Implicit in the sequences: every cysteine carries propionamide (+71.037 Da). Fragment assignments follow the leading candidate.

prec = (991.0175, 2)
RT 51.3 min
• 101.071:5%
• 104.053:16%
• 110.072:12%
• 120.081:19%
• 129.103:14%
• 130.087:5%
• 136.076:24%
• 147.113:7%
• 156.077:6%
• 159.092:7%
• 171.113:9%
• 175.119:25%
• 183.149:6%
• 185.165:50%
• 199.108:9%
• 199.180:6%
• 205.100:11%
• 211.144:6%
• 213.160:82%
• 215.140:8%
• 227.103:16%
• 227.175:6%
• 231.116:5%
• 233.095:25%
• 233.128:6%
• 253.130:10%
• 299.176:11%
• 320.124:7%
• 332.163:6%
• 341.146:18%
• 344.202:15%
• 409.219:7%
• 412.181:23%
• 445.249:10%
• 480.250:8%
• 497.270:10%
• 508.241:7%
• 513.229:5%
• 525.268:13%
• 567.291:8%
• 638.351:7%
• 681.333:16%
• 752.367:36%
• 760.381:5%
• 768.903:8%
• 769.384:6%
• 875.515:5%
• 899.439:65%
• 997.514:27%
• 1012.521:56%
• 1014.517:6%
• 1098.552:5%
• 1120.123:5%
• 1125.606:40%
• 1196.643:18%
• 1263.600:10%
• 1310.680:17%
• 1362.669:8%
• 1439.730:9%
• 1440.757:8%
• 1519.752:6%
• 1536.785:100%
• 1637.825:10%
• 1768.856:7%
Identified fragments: 1536.785: y14 | 213.160: b2 | 899.439: y8 | 1012.521: y9 | 185.165: a2 | 1125.606: y10 | 752.367: y7 | 233.095: MT internal | 175.119: y1 | 136.076: imm. Y | 412.181: PENA internal | 120.081: imm. F | 341.146: PEN internal | 1196.643: y11 | 1310.680: y12 | 104.053: imm. M | 227.103: PE internal | 681.333: y6 | 344.202: b3 | 525.268: PENAL internal | 205.100: MT-28 internal | 1637.825: y15 | 445.249: b4 | 1439.730: y13 | 199.108: TP internal | 171.113: TP-28 internal | 567.291: y5 | 768.903: y14^2 | 409.219: y3 | 1768.856: y16 | 638.351: PENALL internal | 332.163: VMT internal | 227.175: LL internal | 199.180: LL-28 internal | 1519.752: y14-17 | 760.381: y14-17^2 | 231.116: VM internal
Candidate: LVMTPENALLFANSAAYR (almost certain, 99%)
Formula: C89H141N23O26S
Monoisotopic mass: 1980.0139 Da
Matched intensity: 78%
Backbone bonds with an ion: 14 of 17
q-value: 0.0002
Neutral mass: 1980.020 Da
Order taken from the database: L1-V2, S14-A15, A16-Y17

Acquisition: The protein sample was treated with trypsin for digestion. Instrument = Q Exactive.